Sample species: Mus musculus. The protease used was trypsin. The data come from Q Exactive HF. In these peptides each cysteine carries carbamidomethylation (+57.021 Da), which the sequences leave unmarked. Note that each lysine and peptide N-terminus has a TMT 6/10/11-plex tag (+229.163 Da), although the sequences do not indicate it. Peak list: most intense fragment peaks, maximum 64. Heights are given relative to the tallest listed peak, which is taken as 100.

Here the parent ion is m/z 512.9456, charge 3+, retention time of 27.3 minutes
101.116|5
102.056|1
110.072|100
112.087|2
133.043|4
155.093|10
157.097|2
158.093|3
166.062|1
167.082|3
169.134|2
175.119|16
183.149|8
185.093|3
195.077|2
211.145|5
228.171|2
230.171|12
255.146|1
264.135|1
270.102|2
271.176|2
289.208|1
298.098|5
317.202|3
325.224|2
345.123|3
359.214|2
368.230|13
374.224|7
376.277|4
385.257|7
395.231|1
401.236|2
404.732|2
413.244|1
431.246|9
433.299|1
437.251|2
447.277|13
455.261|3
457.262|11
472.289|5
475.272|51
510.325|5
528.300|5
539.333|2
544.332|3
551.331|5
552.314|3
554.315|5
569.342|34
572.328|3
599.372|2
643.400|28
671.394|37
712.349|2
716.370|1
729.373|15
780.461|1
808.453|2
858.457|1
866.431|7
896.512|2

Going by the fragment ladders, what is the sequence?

A precursor at m/z 512.9456 with charge 3+ means a neutral mass of 1535.815 Da.

The y series is read from the C-terminus and starts from water plus a proton (19.018):
y1 175.119: +156.101 = R
y3 385.257: +210.138 = a gap, perhaps L/I + P
y4 472.289: +87.032 = S
y5 569.342: +97.053 = P
y6 729.373: +160.031 = C(+57.02)
y7 866.431: +137.058 = H
Delta (MH+ - last y): 670.39 = residues not identified by this step

The b series goes from the N-terminus, and its starting value is a proton (1.007):
b1 317.202: +316.195 = S with the terminal +229.16
b2 374.224: +57.022 = G
b3 475.272: +101.048 = T
b4 572.328: +97.056 = P
b5 671.394: +99.066 = V
b6 808.453: +137.059 = H

The steps fix SGTPVHCPS<210.138>R, where a mass stands for residues that they leave open.

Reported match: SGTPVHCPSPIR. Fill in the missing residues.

PI accounts for the 210.138 gap (calc. 210.137).
Its calculated mass is 1535.808 Da, and the precursor gives 1535.815.

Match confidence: 99%
Ions assigned: 110.072 imm. H, 112.087 imm. R-NH3, 133.043 imm. C(cam), 157.097 internal PS-CO, 158.093 y1-NH3, 167.082 internal PS-H2O, 175.119 y1, 183.149 internal PI-CO, 185.093 internal PS, 211.145 internal PI, 230.171 tag ion, 270.102 internal HC-CO, 271.176 y2-NH3, 289.208 a1, 298.098 internal HC, 317.202 b1, 345.123 internal CPS, 368.230 y3-NH3, 374.224 b2, 385.257 y3, 395.231 internal PSPI, 404.732 b6(2+), 447.277 a3, 455.261 y4-NH3, 457.262 b3-H2O, 472.289 y4, 475.272 b3, 544.332 a4, 551.331 y5-H2O, 552.314 y5-NH3, 554.315 b4-H2O, 569.342 y5, 572.328 b4, 643.400 a5, 671.394 b5, 712.349 y6-NH3, 729.373 y6, 780.461 a6, 808.453 b6, 866.431 y7